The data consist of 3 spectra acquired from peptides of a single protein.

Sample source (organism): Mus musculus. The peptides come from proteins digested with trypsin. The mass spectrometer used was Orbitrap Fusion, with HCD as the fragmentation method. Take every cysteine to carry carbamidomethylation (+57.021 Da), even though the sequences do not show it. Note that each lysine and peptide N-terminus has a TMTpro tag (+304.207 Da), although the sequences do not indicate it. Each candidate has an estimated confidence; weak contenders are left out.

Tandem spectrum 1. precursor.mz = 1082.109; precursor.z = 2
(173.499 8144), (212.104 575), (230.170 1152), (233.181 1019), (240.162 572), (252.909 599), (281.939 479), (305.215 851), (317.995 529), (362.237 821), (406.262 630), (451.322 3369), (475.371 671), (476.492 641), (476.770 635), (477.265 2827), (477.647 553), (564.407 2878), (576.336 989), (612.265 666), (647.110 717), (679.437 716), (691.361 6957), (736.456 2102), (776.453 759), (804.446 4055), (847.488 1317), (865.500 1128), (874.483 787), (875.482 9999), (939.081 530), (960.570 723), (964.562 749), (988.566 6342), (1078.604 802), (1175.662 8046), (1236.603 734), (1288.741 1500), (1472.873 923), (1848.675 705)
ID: GDVDLALPNVEGDLK
P(correct): 99%
Assignments:
- 451.322: y1 +K
- 564.407: y2 +L
- 679.437: y3 +D
- 736.456: y4 +G
- 865.500: y5 +E
- 964.562: y6 +V
- 1078.604: y7 +N
- 1175.662: y8 +P
- 1288.741: y9 +L
- 1472.873: y11 +LA
- 362.237: b1 +G
- 477.265: b2 +D
- 576.336: b3 +V
- 691.361: b4 +D
- 804.446: b5 +L
- 875.482: b6 +A
- 988.566: b7 +L
- 847.488: y5-H2O
- 776.453: a5
- 960.570: a7
- 212.104: int PN
- 612.265: int PNVEGD
- 305.215: intact tag

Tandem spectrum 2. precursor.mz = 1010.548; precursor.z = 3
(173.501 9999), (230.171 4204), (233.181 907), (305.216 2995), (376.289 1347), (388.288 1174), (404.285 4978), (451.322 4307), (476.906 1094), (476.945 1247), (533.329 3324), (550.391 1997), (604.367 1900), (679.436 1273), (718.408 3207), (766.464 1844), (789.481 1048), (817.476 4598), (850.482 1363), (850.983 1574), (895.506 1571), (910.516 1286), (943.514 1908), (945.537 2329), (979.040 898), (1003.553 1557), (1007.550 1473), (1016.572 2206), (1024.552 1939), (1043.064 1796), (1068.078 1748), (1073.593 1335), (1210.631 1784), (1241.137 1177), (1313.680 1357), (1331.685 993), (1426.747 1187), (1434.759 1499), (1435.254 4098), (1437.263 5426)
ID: VEANVQAGAGEGKWEESEVK
P(correct): 99%
Assignments:
- 451.322: y1 +K
- 550.391: y2 +V
- 679.436: y3 +E
- 766.464: y4 +S
- 895.506: y5 +E
- 1024.552: y6 +E
- 1210.631: y7 +W
- 850.482: y9²⁺ +GK
- 943.514: y11²⁺ +GE
- 979.040: y12²⁺ +A
- 1007.550: y13²⁺ +G
- 1043.064: y14²⁺ +A
- 1313.680: y19²⁺
- 404.285: b1 +V
- 533.329: b2 +E
- 604.367: b3 +A
- 718.408: b4 +N
- 817.476: b5 +V
- 945.537: b6 +Q
- 1016.572: b7 +A
- 1073.593: b8 +G
- 910.516: b13²⁺
- 1003.553: b14²⁺ +W
- 1068.078: b15²⁺ +E
- 376.289: a1
- 789.481: a5
- 305.216: intact tag
- 850.983: y9²⁺ M+1

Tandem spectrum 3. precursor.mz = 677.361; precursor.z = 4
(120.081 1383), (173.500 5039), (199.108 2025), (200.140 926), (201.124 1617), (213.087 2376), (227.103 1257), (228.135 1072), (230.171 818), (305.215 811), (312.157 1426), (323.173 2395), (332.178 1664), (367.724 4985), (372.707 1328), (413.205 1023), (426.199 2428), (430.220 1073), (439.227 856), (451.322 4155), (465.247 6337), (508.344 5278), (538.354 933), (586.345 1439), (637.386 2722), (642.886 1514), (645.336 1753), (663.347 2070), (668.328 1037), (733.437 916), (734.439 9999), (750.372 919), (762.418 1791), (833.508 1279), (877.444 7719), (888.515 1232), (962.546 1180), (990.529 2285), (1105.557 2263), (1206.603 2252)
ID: CPTVDIDTPDVNIEVPEGK
P(correct): 99%
Assignments:
- 451.322: y1 +K
- 508.344: y2 +G
- 637.386: y3 +E
- 734.439: y4 +P
- 367.724: y4²⁺
- 833.508: y5 +V
- 962.546: y6 +E
- 465.247: b1 +C
- 663.347: b3 +PT
- 762.418: b4 +V
- 877.444: b5 +D
- 990.529: b6 +I
- 1105.557: b7 +D
- 1206.603: b8 +T
- 645.336: b3-H2O
- 199.108: int PT
- 200.140: int NI-CO
- 201.124: int TV
- 213.087: int PD
- 227.103: int PE
- 228.135: int NI
- 312.157: int PDV
- 413.205: int PTVD
- 426.199: int PDVN
- 668.328: int PDVNIE
- 305.215: intact tag

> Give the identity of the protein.
AHNAK nucleoprotein (Ahnak, E9Q616).